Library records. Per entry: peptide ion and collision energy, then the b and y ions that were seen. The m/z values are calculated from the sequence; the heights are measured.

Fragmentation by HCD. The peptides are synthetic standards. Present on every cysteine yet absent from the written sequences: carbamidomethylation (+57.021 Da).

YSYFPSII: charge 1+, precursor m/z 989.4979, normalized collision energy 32
BEGIN PEAKS
1) 132.102:4 "y1"
2) 245.186:63 "y2"
3) 251.103:43 "b2"
4) 332.218:13 "y3"
5) 414.166:27 "b3"
6) 429.271:100 "y4"
7) 561.234:8 "b4"
8) 576.339:16 "y5"
END PEAKS

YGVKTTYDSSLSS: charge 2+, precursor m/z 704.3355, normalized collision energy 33
BEGIN PEAKS
1) 106.050:17 "y1"
2) 193.082:100 "y2"
3) 221.092:25 "b2"
4) 306.166:7 "y3"
5) 320.160:13 "b3"
6) 407.211:2 "b7++"
7) 448.255:8 "b4"
8) 464.724:46 "b8++"
9) 480.230:1 "y5"
10) 508.240:11 "b9++"
11) 549.303:13 "b5"
12) 551.756:4 "b10++"
13) 594.293:4 "y11++"
14) 650.351:16 "b6"
15) 651.814:6 "b12++"
16) 813.414:19 "b7"
17) 928.441:28 "b8"
18) 1015.473:15 "b9"
19) 1088.511:2 "y10"
20) 1102.505:53 "b10"
21) 1187.579:4 "y11"
22) 1215.589:7 "b11"
END PEAKS

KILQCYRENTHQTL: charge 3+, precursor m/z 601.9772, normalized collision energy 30
BEGIN PEAKS
1) 132.102:13 "y1"
2) 233.150:41 "y2"
3) 242.186:11 "b2"
4) 355.270:4 "b3"
5) 361.208:13 "y3"
6) 481.766:1 "b7++"
7) 483.329:2 "b4"
8) 498.267:5 "y4"
9) 599.315:2 "y5"
10) 603.308:4 "b9++"
11) 653.832:14 "b10++"
12) 661.301:10 "y10++"
13) 713.358:15 "y6"
14) 722.362:100 "b11++"
15) 725.331:22 "y11++"
16) 781.873:96 "y12++"
17) 786.391:45 "b12++"
18) 836.915:3 "b13++"
19) 838.415:47 "y13++"
20) 1306.657:2 "b10"
END PEAKS

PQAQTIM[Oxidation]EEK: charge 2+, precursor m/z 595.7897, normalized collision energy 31
BEGIN PEAKS
1) 147.113:23 "y1"
2) 226.119:100 "b2"
3) 276.155:14 "y2"
4) 297.156:21 "b3"
5) 405.198:7 "y3"
6) 425.214:8 "b4"
7) 483.234:7 "y8++"
8) 526.262:6 "b5"
9) 547.263:12 "y9++"
10) 552.233:16 "y4"
11) 665.317:8 "y5"
12) 766.365:27 "y6"
13) 894.424:17 "y7"
14) 915.424:7 "b8"
15) 965.461:92 "y8"
16) 1044.467:9 "b9"
17) 1093.519:22 "y9"
END PEAKS

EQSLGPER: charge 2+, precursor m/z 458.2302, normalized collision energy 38
BEGIN PEAKS
1) 175.119:27 "y1"
2) 258.108:5 "b2"
3) 401.214:9 "y3"
4) 458.236:100 "y4"
5) 571.320:7 "y5"
6) 658.352:23 "y6"
END PEAKS

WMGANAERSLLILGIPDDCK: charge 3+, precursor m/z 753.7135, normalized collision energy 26
BEGIN PEAKS
1) 147.113:6 "y1"
2) 307.143:18 "y2"
3) 317.629:4 "y5++"
4) 318.127:13 "b2"
5) 422.170:7 "y3"
6) 558.766:11 "b10++"
7) 615.308:42 "b11++"
8) 634.250:100 "y5"
9) 671.850:21 "b12++"
10) 728.392:7 "b13++"
11) 747.334:13 "y6"
12) 756.903:10 "b14++"
13) 804.356:78 "y7"
14) 813.445:4 "b15++"
15) 850.456:4 "y15++"
16) 907.477:11 "y16++"
17) 917.440:42 "y8"
18) 971.507:68 "y18++"
19) 1030.524:13 "y9"
20) 1037.027:22 "y19++"
21) 1116.526:11 "b10"
22) 1143.608:5 "y10"
23) 1229.609:16 "b11"
24) 1342.694:6 "b12"
25) 1343.724:5 "y12"
END PEAKS

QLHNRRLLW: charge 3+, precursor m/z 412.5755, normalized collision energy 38
BEGIN PEAKS
1) 205.097:40 "y1"
2) 318.181:12 "y2"
3) 379.209:3 "b3"
4) 403.231:6 "b6++"
5) 429.259:59 "y6++"
6) 459.773:8 "b7++"
7) 497.788:100 "y7++"
8) 516.315:23 "b8++"
9) 554.330:35 "y8++"
10) 587.366:7 "y4"
11) 649.353:12 "b5"
12) 857.510:4 "y6"
END PEAKS

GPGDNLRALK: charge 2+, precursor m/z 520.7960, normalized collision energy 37
BEGIN PEAKS
1) 147.113:37 "y1"
2) 155.081:37 "b2"
3) 212.103:14 "b3"
4) 260.197:7 "y2"
5) 327.130:11 "b4"
6) 331.234:5 "y3"
7) 355.683:1 "b7++"
8) 357.735:2 "y6++"
9) 391.201:3 "b8++"
10) 415.248:3 "y7++"
11) 441.173:1 "b5"
12) 443.759:5 "y8++"
13) 447.743:2 "b9++"
14) 487.335:15 "y4"
15) 492.285:43 "y9++"
16) 554.257:1 "b6"
17) 600.419:13 "y5"
18) 710.358:7 "b7"
19) 714.462:41 "y6"
20) 781.395:14 "b8"
21) 829.489:21 "y7"
22) 886.510:100 "y8"
23) 894.479:12 "b9"
END PEAKS

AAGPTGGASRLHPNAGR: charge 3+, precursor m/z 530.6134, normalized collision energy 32
BEGIN PEAKS
1) 143.081:12 "b2"
2) 175.119:4 "y1"
3) 200.103:6 "b3"
4) 257.640:13 "y5++"
5) 297.156:2 "b4"
6) 303.178:1 "y3"
7) 326.170:1 "y6++"
8) 398.203:2 "b5"
9) 417.220:3 "y4"
10) 504.278:6 "y9++"
11) 514.273:23 "y5"
12) 538.783:2 "b12++"
13) 539.797:7 "y10++"
14) 568.308:28 "y11++"
15) 596.818:100 "y12++"
16) 644.331:1 "b14++"
17) 647.342:80 "y13++"
18) 651.332:3 "y6"
19) 695.869:34 "y14++"
20) 724.379:79 "y15++"
21) 759.898:8 "y16++"
22) 939.501:1 "b11"
23) 1076.560:2 "b12"
END PEAKS

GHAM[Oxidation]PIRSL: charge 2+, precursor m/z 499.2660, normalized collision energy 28
BEGIN PEAKS
1) 110.071:2 "Imm-H"
2) 132.102:2 "y1"
3) 195.088:100 "b2"
4) 219.134:3 "y2"
5) 266.125:42 "b3"
6) 375.235:7 "y3"
7) 390.203:8 "b7++"
8) 413.160:24 "b4"
9) 433.719:3 "b8++"
10) 470.755:24 "y8++"
11) 488.319:2 "y4"
12) 585.372:68 "y5"
13) 623.297:2 "b6"
14) 732.407:35 "y6"
15) 803.444:92 "y7"
END PEAKS